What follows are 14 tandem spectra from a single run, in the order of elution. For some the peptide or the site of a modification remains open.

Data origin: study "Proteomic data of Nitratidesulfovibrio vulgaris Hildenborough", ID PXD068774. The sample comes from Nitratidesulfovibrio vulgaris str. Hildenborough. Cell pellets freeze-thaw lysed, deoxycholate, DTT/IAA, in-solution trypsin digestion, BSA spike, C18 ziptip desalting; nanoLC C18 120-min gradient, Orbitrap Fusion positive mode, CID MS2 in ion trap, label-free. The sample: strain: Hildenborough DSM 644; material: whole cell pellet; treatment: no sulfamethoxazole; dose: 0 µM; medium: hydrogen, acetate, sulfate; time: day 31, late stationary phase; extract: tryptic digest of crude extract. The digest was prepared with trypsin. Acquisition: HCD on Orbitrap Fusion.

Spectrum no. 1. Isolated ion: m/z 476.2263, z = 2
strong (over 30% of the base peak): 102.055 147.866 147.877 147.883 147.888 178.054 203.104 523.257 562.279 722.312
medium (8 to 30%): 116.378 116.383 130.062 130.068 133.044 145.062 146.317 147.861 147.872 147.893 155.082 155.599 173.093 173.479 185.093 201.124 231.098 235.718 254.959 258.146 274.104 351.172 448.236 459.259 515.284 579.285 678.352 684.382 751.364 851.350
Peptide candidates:
1. SGEVEVM[Oxidation]GK | 90%
Elemental formula: C38H66N10O16S | Cleavages seen: 4 of 8 | Stretches of unproven order: S1-G2, E5-V6, M7-K9
Peak assignments: 102.06 immonium E | 579.29 y5 | 678.35 y6 | 145.06 b2 | 274.10 b3 | 515.28 y5-CH4SO | 351.17 y3

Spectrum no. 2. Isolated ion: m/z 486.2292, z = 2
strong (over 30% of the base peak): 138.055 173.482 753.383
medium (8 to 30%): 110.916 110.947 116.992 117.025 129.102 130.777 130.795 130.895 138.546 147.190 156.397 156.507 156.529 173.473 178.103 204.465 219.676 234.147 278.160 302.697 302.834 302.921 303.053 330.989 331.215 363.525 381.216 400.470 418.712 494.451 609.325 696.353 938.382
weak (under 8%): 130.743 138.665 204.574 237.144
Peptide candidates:
1. AM[Oxidation]GSVEFSK | 99%
Elemental formula: C41H66N10O15S | Cleavages seen: 5 of 8 | Stretches of unproven order: A1-M2, V5-E6, S8-K9
Peak assignments: 753.38 y7 | 381.22 y3 | 234.15 y2 | 609.33 y5 | 696.35 y6 | 129.10 y1-H2O

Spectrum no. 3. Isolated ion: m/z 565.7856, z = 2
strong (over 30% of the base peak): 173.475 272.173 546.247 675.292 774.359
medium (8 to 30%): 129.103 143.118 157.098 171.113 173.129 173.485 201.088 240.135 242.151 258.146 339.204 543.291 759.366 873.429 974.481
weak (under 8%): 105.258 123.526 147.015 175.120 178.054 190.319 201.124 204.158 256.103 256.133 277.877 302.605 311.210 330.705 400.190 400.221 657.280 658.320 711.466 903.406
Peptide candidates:
1. GVTVVEPGC[Carbamidomethyl]GR | 99%
Elemental formula: C46H79N15O16S | Cleavages seen: 6 of 10 | Stretches of unproven order: G1-V2, P7-G10
Peak assignments: 546.25 y5 | 774.36 y7 | 675.29 y6 | 339.20 b4-H2O | 240.14 b3-H2O | 873.43 y8 | 258.15 b3 | 173.13 internal VT-CO | 974.48 y9 | 157.10 b2 | 129.10 a2 | 657.28 y6-H2O | 201.12 internal VT | 175.12 y1

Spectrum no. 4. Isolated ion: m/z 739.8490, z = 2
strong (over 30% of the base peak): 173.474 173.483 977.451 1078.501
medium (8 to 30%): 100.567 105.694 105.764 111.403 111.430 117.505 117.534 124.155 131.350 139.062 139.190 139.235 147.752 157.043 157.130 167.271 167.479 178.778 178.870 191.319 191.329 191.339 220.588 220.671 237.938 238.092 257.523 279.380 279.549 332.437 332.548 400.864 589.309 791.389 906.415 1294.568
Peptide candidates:
1. IASETADAMQQSAR | 90%
Elemental formula: C58H99N19O24S | Cleavages seen: 6 of 13 | Stretches of unproven order: I1-A2, S3-E4, A8-M9, Q10-R14
Peak assignments: 977.45 y9 | 1078.50 y10 | 906.42 y8 | 1294.57 y12 | 791.39 y7 | 589.31 y5

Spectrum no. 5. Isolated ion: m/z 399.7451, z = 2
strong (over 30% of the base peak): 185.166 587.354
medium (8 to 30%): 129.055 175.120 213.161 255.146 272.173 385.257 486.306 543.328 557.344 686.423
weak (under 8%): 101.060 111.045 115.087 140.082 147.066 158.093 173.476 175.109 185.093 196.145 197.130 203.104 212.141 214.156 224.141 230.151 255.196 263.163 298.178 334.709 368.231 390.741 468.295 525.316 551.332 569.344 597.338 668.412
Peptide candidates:
1. QLATLPR | 99%
Elemental formula: C35H63N11O10 | Cleavages seen: 5 of 6 | Stretches of unproven order: Q1-L2
Peak assignments: 255.15 y2-NH3 | 486.31 y4 | 272.17 y2 | 557.34 y5 | 385.26 y3 | 175.12 y1 | 368.23 y3-NH3 | 158.09 y1-NH3 | 224.14 b2-H2O | 390.74 parent-H2O++ | 468.30 y4-H2O | 214.16 a2

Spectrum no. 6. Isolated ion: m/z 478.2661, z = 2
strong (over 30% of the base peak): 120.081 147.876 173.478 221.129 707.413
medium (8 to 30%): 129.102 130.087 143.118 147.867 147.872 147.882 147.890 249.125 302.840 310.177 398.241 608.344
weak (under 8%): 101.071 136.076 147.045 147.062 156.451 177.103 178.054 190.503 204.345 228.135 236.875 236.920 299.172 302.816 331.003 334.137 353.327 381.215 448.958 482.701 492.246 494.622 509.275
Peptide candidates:
1. TFVVQAYK | 99%
Elemental formula: C46H70N10O12 | Cleavages seen: 5 of 7 | Stretches of unproven order: T1-F2, Y7-K8
Peak assignments: 221.13 a2 | 707.41 y6 | 120.08 immonium F | 249.13 b2 | 608.34 y5 | 310.18 y2 | 129.10 y1-H2O | 398.24 internal VVQA | 130.09 y1-NH3 | 492.25 y4-NH3 | 299.17 internal VQA | 381.22 y3 | 136.08 immonium Y | 509.28 y4 | 101.07 immonium Q | 228.14 internal VQ

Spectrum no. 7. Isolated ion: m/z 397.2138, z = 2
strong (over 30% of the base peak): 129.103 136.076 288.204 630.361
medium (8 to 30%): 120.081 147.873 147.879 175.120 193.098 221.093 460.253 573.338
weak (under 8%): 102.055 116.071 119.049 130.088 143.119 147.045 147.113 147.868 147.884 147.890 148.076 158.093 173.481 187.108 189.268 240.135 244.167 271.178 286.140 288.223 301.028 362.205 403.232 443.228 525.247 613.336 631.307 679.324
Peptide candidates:
1. YGIGDLR | 99%
Elemental formula: C35H56N10O11 | Cleavages seen: 6 of 6 | Stretches of unproven order: none
Peak assignments: 136.08 immonium Y | 288.20 y2 | 630.36 y6 | 460.25 y4 | 175.12 y1 | 573.34 y5 | 221.09 b2 | 193.10 a2 | 271.18 y2-NH3 | 613.34 y6-NH3 | 286.14 internal IGD | 158.09 y1-NH3 | 403.23 y3 | 443.23 y4-NH3

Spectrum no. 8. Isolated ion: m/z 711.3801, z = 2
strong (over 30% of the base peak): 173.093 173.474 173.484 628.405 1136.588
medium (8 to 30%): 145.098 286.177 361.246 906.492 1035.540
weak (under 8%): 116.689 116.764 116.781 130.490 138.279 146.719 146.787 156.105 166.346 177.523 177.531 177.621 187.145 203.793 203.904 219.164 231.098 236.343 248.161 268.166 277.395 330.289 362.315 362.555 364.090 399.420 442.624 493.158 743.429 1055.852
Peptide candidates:
1. TALTEYDPGIITK | 99%
Elemental formula: C64H104N14O22 | Cleavages seen: 8 of 12 | Stretches of unproven order: T1-A2, P8-I10, T12-K13
Peak assignments: 628.41 y6 | 173.09 b2 | 1136.59 y10 | 906.49 y8 | 361.25 y3 | 1035.54 y9 | 286.18 b3 | 145.10 a2 | 248.16 y2 | 743.43 y7 | 231.10 internal TE | 268.17 b3-H2O

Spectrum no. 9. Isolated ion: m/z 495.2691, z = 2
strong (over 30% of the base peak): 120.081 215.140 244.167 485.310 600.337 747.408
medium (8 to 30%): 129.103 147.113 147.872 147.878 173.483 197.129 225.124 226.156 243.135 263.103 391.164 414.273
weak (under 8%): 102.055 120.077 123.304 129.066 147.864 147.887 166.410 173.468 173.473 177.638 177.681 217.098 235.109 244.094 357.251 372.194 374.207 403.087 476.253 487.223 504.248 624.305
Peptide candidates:
1. ELFDAGLPK | 99%
Elemental formula: C46H72N10O14 | Cleavages seen: 7 of 8 | Stretches of unproven order: E1-L2
Peak assignments: 244.17 y2 | 120.08 immonium F | 215.14 a2 | 600.34 y6 | 747.41 y7 | 485.31 y5 | 263.10 internal FD | 226.16 y2-H2O | 414.27 y4 | 243.14 b2 | 147.11 y1 | 225.12 b2-H2O | 129.10 y1-H2O | 391.16 internal FDAG | 244.09 internal DAG | 487.22 b4-H2O | 372.19 b3-H2O | 235.11 internal FD-CO | 129.07 internal AG | 102.06 a1 | 357.25 y3 | 374.21 y7++

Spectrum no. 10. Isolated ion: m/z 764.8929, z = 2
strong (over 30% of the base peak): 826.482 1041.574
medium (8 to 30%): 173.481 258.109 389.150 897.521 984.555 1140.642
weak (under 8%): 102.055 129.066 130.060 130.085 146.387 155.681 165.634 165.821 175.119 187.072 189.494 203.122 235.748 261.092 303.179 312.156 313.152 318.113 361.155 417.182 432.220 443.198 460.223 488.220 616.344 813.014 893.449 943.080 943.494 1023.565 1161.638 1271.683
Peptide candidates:
1. AGEMVGSAPLALEGAR | 99%
Elemental formula: C64H109N19O22S | Cleavages seen: 11 of 15 | Stretches of unproven order: A1-G2, P9-L10, A11-L12, G14-A15
Peak assignments: 1041.57 y11 | 826.48 y8 | 258.11 b3 | 1140.64 y12 | 984.56 y10 | 897.52 y9 | 389.15 b4 | 318.11 internal GEM | 313.15 internal GSAP | 261.09 internal EM | 129.07 b2 | 175.12 y1 | 460.22 a5 | 303.18 y3 | 616.34 y6 | 361.16 a4 | 1023.57 y11-H2O | 432.22 y4 | 488.22 b5 | 1271.68 y13 | 187.07 internal GE | 102.06 immonium E | 417.18 internal GEMV

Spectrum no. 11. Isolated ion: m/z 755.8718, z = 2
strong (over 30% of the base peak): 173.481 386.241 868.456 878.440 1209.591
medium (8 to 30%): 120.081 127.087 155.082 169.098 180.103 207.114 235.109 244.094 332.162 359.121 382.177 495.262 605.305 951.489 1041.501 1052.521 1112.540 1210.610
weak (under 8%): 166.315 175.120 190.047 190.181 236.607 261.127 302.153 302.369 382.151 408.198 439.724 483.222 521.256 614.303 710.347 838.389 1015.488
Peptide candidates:
1. GPFPAYPASTFAER | 99%
Elemental formula: C71H99N17O20 | Cleavages seen: 7 of 13 | Stretches of unproven order: G1-P2, P7-A8, S9-E13
Peak assignments: 878.44 y8 | 1209.59 y11 | 169.10 internal PA | 155.08 b2 | 120.08 immonium F | 1041.50 y9 | 1112.54 y10 | 605.31 y11++ | 127.09 a2 | 332.16 internal PAY | 439.72 y8++ | 521.26 y9++ | 302.15 b3 | 175.12 y1 | 710.35 y6
Another precursor seems to contribute: SFFLM[Oxidation]PGEAQPAAK [z=2] - 235.11 b2 | 382.18 b3 | 386.24 y4 | 495.26 b4 | 868.46 y9 | 1015.49 y10

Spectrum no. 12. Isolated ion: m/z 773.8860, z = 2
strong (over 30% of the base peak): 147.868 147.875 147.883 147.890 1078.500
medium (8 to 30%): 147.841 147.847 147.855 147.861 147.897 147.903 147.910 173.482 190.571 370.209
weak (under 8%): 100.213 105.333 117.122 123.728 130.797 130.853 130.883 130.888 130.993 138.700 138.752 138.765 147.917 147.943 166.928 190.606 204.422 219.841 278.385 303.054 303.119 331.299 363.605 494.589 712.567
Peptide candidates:
1. AAVQVPDATFDAWR | 60%
Peak assignments: 1078.50 y9 | 370.21 b4

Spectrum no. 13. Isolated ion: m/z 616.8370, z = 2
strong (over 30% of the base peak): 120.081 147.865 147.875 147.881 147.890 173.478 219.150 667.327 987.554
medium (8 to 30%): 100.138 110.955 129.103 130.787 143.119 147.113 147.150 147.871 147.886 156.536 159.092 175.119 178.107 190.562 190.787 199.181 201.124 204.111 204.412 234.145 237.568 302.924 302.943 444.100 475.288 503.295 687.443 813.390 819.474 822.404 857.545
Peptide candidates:
1. GGNM[Oxidation]GILVGALSK | 90%
Elemental formula: C52H93N15O17S | Cleavages seen: 5 of 12 | Stretches of unproven order: G1-M4, G5-I6, L7-V8, G9-L11
Peak assignments: 987.55 y10-NH3 | 857.55 y9 | 129.10 y1-H2O | 475.29 y5 | 687.44 y7 | 234.15 y2 | 147.11 y1

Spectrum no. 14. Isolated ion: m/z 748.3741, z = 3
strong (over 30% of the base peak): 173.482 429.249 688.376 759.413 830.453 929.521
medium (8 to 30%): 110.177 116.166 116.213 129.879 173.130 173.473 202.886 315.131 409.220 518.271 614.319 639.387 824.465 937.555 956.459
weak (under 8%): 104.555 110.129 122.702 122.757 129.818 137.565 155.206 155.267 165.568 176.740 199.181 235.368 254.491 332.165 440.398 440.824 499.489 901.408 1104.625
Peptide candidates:
1. EC[Carbamidomethyl]LQEAGIGAADVVAAGITNQR | 90%
Elemental formula: C92H155N29O34S | Cleavages seen: 6 of 21 | Stretches of unproven order: E1-I8, G9-V13, G17-I18, T19-R22
Peak assignments: 688.38 y6 | 759.41 y7 | 929.52 y9 | 830.45 y8 | 518.27 y4 | 315.13 internal GAAD | 901.41 b8